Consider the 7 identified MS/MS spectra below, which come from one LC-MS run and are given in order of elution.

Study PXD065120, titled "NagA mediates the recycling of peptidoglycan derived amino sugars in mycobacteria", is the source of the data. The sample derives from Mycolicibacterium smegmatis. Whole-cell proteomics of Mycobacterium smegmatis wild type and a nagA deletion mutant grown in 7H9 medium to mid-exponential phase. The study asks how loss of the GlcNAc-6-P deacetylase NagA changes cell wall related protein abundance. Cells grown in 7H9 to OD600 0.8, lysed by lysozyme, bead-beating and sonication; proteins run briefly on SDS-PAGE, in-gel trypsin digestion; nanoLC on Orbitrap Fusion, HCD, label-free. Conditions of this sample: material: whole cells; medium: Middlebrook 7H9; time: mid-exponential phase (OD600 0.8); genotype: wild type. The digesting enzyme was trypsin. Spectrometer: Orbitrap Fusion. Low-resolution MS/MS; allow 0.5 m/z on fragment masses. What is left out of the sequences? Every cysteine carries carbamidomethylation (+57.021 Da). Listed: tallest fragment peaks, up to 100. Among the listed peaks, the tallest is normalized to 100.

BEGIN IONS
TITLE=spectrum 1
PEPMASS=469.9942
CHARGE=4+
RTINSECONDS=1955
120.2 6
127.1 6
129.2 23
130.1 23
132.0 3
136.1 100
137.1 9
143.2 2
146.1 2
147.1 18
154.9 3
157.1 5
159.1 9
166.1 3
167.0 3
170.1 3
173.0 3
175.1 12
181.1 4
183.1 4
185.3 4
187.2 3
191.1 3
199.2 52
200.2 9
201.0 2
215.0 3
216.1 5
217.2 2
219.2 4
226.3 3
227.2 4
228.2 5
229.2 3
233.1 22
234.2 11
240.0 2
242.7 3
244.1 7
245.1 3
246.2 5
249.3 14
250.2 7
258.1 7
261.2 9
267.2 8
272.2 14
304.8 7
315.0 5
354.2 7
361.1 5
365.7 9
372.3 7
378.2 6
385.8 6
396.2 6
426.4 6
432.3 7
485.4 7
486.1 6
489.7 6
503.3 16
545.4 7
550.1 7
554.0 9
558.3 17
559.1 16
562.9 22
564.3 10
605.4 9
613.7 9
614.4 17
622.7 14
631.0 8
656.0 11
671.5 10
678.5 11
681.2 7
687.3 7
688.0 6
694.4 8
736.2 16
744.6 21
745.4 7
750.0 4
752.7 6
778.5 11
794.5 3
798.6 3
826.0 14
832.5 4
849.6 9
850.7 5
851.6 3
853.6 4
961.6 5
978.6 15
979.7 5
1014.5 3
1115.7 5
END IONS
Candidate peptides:
- LIYNEEHEAFRQTVK [99%]
Precursor mass error: -0.1 ppm; Organism: Mycolicibacterium smegmatis; Order not fixed by the main ion series: N4-E5, F10-T13
Interpreted peaks:
y1 147.1
y2 246.2
y6 778.5
y7 849.6
y8 978.6
y9 1115.7
y9^2 558.3
y10^2 622.7
y12^2 744.6
y13^2 826.0
b2 227.2
y1-18 129.2
y11-18^2 678.5
a2 199.2
a5 605.4
immonium F 120.2
immonium Y 136.1
y7 iso1 850.7
y8 iso1 979.7

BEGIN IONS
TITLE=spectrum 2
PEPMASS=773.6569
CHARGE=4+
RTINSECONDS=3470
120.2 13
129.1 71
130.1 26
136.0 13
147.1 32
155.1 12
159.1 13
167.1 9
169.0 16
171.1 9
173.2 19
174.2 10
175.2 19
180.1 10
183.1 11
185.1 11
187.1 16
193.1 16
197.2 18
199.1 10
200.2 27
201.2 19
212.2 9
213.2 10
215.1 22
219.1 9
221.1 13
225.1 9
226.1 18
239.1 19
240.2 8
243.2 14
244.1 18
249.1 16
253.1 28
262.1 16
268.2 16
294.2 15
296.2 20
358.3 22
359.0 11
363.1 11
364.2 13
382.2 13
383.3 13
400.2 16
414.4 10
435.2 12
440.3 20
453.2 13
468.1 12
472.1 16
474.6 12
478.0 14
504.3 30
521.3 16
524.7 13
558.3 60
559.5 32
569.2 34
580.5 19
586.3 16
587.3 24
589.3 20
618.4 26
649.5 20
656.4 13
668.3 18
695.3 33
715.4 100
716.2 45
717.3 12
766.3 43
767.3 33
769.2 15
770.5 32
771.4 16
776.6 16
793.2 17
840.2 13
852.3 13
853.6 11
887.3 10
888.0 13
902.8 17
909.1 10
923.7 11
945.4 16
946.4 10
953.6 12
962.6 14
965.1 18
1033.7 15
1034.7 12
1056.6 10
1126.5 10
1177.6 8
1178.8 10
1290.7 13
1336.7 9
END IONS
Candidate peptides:
- VTIEHDAPVALGDKLEIISHTHPPGTTDK [99%]
Precursor mass error: -0.0 ppm; Order not fixed by the main ion series: V1-D6, P8-V9, A10-I17, S19-H20, T21-H22, G25-T26
Interpreted peaks:
y1 147.1
y2 262.1
y3 363.1
y5 521.3
y6 618.4
y7 715.4
y9 953.6
y11 1177.6
y12 1290.7
b6 695.3
b7 766.3
b9 962.6
y1-18 129.1
y2-18 244.1
b2-18 183.1
b3-18 296.2
a2 173.2
parent-18^4 769.2
y7 iso1 716.2

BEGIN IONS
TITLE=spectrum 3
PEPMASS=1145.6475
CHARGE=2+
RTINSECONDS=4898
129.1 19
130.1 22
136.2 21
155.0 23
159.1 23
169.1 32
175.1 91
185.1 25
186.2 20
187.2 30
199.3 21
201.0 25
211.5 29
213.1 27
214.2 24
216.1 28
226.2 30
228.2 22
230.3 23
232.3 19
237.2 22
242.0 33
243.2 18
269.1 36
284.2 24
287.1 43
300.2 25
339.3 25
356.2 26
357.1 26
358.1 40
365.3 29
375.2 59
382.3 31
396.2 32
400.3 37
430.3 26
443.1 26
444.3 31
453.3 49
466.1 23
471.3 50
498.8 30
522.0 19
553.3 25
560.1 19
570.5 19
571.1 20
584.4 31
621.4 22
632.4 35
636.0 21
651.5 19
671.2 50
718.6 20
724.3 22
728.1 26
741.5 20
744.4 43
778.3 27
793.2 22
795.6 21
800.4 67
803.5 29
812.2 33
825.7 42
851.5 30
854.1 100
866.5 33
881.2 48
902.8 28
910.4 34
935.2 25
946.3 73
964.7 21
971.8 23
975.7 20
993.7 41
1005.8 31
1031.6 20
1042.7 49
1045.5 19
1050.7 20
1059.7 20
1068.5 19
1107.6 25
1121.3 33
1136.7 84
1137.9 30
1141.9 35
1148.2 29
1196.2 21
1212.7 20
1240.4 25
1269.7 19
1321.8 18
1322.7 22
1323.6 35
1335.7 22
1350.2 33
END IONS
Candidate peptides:
- SAGAIAIGPVLQGLNKPVNDLSR [99%]
Precursor mass error: -0.0 ppm; Organism: Mycolicibacterium smegmatis; Order not fixed by the main ion series: S1-A2, P9-L11, G13-L14, N15-K16, P17-D20, L21-S22
Interpreted peaks:
y1 175.1
y3 375.2
y7 800.4
y9 1042.7
y11 1212.7
y12^2 671.2
y15^2 825.7
y16^2 854.1
y18^2 946.3
b2 159.1
b3 216.1
b4 287.1
b5 400.3
b6 471.3
b7 584.4
b4-18 269.1
b5-18 382.3
b6-18 453.3
parent-18^2 1136.7

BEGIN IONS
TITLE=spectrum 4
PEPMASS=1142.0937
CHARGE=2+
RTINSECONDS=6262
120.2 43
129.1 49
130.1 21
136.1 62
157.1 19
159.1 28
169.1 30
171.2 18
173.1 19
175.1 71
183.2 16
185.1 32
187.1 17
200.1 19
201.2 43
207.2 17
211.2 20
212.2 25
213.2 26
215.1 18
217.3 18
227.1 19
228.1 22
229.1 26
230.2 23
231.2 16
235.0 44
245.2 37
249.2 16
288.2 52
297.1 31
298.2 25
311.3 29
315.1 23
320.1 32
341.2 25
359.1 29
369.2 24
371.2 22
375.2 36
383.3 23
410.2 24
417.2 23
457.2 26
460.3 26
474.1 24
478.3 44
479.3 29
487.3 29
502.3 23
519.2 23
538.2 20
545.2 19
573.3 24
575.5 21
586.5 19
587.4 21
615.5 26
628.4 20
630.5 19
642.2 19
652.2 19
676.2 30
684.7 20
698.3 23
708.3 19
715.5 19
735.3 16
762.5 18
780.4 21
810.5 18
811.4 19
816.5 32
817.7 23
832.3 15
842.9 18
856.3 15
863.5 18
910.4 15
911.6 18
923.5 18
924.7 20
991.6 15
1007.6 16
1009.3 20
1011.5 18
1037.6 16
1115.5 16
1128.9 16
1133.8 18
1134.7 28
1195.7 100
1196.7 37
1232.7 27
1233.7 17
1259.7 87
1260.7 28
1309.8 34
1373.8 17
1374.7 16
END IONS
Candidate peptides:
- YAASLSGFLNPSSLLM(+15.99)QQAIR [99%]
Precursor mass error: -0.0 ppm; Organism: Mycolicibacterium smegmatis; Order not fixed by the main ion series: Y1-A2, A3-L9, P11-L15
Interpreted peaks:
y1 175.1
y2 288.2
y3 359.1
y4 487.3
y5 615.5
y6 762.5
y11 1259.7
y11^2 630.5
y12 1373.8
b2 235.0
b9 910.4
y1-18 157.1
y3-18 341.2
b4-18 375.2
a2 207.2
a5 478.3
immonium F 120.2
y11 iso1 1260.7
y12 iso1 1374.7

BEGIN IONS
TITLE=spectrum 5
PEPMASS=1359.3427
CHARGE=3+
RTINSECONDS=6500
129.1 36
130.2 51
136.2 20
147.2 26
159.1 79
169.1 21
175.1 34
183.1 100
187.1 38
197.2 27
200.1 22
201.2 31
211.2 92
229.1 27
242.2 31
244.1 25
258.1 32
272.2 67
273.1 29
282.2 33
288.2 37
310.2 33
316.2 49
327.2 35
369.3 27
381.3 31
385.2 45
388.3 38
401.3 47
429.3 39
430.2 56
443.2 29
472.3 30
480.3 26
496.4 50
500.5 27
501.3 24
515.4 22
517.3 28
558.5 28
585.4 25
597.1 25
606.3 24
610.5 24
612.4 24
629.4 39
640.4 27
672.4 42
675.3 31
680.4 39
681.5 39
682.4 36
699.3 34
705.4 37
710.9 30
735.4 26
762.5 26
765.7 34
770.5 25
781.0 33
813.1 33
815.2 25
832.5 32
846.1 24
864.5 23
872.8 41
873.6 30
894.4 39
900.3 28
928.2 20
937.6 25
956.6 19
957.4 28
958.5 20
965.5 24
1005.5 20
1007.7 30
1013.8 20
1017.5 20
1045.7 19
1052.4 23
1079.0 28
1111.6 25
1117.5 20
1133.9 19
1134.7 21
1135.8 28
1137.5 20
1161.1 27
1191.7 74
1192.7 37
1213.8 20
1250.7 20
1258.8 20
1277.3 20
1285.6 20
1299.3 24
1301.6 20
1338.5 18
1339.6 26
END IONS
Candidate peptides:
- ADEIAKVEGDTSVENWLAPIVADGEAGFGGALNVYELQK [90%]
Precursor mass error: +0.0 ppm; Organism: Mycolicibacterium smegmatis; Order not fixed by the main ion series: A1-D2, I4-P19, I20-F28, G30-V34, L37-Q38
Interpreted peaks:
y1 147.2
y3 388.3
y4 517.3
y5 680.4
y10 1134.7
y11 1191.7
b2 187.1
b3 316.2
b19^2 1013.8
y1-18 129.1
y6-17 762.5
y24-18^2 1250.7
b2-18 169.1
b11-18 1111.6
a3 288.2
immonium Y 136.2
immonium W 159.1
y11 iso1 1192.7

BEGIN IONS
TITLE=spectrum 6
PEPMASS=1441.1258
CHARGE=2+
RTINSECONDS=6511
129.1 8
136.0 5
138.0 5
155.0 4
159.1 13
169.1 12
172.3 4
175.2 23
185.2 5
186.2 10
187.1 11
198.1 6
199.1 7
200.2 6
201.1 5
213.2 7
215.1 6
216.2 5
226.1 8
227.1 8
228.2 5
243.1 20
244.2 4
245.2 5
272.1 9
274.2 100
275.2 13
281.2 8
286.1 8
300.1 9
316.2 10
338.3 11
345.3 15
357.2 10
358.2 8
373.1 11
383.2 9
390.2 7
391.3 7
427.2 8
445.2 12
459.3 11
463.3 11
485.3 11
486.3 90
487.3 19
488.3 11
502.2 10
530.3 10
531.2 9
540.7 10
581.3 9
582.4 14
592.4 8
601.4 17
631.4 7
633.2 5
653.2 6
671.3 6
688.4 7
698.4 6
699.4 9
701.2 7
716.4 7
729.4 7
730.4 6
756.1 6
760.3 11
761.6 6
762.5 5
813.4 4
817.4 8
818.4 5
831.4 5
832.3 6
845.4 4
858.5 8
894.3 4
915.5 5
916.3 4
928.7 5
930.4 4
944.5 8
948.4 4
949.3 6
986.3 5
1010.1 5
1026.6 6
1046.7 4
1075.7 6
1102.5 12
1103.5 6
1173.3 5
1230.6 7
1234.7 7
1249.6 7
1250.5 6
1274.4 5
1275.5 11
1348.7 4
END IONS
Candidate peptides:
- GNAMGPAFWEEMPDVFGTLDDDPDVR [90%]
Precursor mass error: -0.0 ppm; Organism: Mycolicibacterium smegmatis; Order not fixed by the main ion series: G1-N2, M4-D14, G17-T18, P23-D24
Interpreted peaks:
y1 175.2
y2 274.2
y4 486.3
y5 601.4
y6 716.4
y7 831.4
y8 944.5
y10 1102.5
y11 1249.6
y12 1348.7
b2 172.3
b3 243.1
y6-18 698.4
y6-17 699.4
y7-18 813.4
b2-17 155.0
b3-17 226.1
b4-17 357.2
b7-18 581.3
b7-17 582.4
b8-17 729.4
b9-17 915.5
a3 215.1
immonium W 159.1
y4 iso1 487.3
y10 iso1 1103.5
y11 iso1 1250.5

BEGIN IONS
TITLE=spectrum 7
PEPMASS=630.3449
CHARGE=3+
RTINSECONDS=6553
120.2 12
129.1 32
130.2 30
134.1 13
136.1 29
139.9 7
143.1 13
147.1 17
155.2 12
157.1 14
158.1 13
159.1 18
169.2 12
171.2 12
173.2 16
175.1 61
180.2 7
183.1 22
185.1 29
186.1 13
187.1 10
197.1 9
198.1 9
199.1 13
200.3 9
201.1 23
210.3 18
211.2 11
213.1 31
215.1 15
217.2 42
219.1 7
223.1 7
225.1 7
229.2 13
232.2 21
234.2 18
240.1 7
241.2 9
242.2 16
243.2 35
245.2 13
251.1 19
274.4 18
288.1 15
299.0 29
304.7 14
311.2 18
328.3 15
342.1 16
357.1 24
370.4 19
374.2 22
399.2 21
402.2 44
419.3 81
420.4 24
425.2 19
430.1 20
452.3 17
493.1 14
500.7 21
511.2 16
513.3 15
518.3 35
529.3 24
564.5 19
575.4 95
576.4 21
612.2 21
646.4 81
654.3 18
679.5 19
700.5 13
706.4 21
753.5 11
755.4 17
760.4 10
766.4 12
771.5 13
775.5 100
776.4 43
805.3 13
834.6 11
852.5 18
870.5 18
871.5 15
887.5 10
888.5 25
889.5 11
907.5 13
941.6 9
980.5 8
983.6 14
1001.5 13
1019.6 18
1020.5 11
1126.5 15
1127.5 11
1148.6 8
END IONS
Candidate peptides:
- VGTASLVLEMIEAGVPFR [99%]
Precursor mass error: +0.0 ppm; Organism: Mycolicibacterium smegmatis; Order not fixed by the main ion series: V1-L6, V7-L8, P16-F17
Interpreted peaks:
y1 175.1
y3 419.3
y4 518.3
y5 575.4
y6 646.4
y7 775.5
y8 888.5
y9 1019.6
y10 1148.6
b6 529.3
b9 870.5
b10 1001.5
b3-18 240.1
b4-18 311.2
b9-18 852.5
b10-18 983.6
a2 129.1
b2 or y1-18 157.1
immonium F 120.2
y3 iso1 420.4
y5 iso1 576.4
y7 iso1 776.4
y8 iso1 889.5
y9 iso1 1020.5